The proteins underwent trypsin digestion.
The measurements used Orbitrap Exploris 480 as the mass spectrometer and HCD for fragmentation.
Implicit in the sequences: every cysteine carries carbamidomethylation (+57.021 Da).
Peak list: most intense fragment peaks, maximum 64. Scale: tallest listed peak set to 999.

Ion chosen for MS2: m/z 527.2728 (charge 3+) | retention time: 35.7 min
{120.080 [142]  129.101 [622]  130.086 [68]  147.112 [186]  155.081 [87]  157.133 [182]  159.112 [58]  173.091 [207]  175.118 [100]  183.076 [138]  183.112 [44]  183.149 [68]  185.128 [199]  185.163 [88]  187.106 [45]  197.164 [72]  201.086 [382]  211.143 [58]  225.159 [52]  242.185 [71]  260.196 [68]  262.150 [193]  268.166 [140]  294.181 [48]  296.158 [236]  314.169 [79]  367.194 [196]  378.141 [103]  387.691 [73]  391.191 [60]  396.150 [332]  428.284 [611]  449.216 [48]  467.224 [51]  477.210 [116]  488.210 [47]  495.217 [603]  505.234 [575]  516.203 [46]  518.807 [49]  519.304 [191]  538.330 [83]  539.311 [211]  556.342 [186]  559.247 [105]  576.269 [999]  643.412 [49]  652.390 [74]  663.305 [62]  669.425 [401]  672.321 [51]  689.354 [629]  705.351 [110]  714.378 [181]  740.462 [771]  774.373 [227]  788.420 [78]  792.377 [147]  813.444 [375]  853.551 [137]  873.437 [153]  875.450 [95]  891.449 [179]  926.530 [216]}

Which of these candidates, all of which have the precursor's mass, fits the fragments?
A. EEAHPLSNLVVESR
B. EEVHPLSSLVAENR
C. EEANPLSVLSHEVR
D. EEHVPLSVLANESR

Candidate D. Match counts for b and y ions: 3 for A, 6 for B, 2 for C and 13 for D.

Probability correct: 0.99
Explained peaks: 157.133 -> int. LA-CO; 159.112 -> int. SV-CO; 175.118 -> y1; 183.149 -> int. PL-CO; 185.128 -> int. LA; 187.106 -> int. SV; 211.143 -> int. PL; 262.150 -> y2; 378.141 -> b3-H2O; 387.691 -> b7-H2O 2+; 391.191 -> y3; 396.150 -> b3; 467.224 -> a4; 477.210 -> b4-H2O; 488.210 -> y4-NH3; 495.217 -> b4; 505.234 -> y4; 559.247 -> y5-NH3; 576.269 -> y5; 672.321 -> y6-NH3; 689.354 -> y6; 705.351 -> b6; 774.373 -> b7-H2O; 788.420 -> y7; 792.377 -> b7; 873.437 -> b8-H2O; 875.450 -> y8; 891.449 -> b8